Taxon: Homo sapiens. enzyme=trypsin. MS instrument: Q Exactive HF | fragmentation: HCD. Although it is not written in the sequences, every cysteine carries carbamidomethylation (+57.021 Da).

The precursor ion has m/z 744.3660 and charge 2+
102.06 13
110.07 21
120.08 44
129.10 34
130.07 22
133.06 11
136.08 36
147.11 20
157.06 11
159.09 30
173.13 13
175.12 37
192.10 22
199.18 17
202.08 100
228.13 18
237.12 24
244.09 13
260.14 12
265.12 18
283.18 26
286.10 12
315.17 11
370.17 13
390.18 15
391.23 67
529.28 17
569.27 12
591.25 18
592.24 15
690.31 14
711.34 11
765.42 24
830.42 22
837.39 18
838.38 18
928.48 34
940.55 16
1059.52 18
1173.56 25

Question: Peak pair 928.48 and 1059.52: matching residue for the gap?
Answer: The gap amounts to 131.04; the matching residue is methionine (M) at residue mass 131.04.

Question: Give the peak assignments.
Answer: y1+ = 147.11, y3+ = 391.23, y7+ = 765.42, y8+ = 928.48, y9+ = 1059.52, y10+ = 1173.56, b2+ = 202.08, b3+ = 315.17, y1-H2O+ = 129.10, NI internal = 228.13, Imm-F = 120.08, Imm-Y = 136.08

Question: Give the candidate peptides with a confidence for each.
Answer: SNINMYSSSLPFK 99%

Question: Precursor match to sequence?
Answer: Calculated m/z 744.3636 implies an error of +3.2 ppm.

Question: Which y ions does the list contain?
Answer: y1, y3, y7, y8, y9 and y10.

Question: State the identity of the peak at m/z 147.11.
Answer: m/z 147.11 is due to y1+, that is, the last residue (K), charge 1+.